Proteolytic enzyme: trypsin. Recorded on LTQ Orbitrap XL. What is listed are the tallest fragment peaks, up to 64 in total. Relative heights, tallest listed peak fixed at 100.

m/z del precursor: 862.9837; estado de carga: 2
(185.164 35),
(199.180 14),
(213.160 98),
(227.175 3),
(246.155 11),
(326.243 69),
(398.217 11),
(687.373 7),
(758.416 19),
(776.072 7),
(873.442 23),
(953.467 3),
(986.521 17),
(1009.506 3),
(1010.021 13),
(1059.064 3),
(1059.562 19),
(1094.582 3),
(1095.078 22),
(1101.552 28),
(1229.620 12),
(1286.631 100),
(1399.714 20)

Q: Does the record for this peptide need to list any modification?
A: None to report.

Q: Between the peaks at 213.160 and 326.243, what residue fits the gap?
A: For a gap of 113.083, the match is leucine or isoleucine (L/I), with residue mass 113.084.

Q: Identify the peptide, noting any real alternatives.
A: {"LVLIGQDLDAAQLEAR": "99%"}

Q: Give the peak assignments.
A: y2+ 246.155; y6+ 687.373; y7+ 758.416; y8+ 873.442; y9+ 986.521; y10+ 1101.552; y11+ 1229.620; y12+ 1286.631; y13+ 1399.714; b2+ 213.160; b3+ 326.243; a2+ 185.164; LI-CO internal 199.180; LI internal 227.175

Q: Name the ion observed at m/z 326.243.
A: Peak m/z 326.243 -> b3+: the first 3 residues (LVL), charge 1+.

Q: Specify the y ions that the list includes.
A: y2, y6, y7, y8, y9, y10, y11, y12 and y13.

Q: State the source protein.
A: Protein CobW (cobW, Q88H57), residues 333 to 348.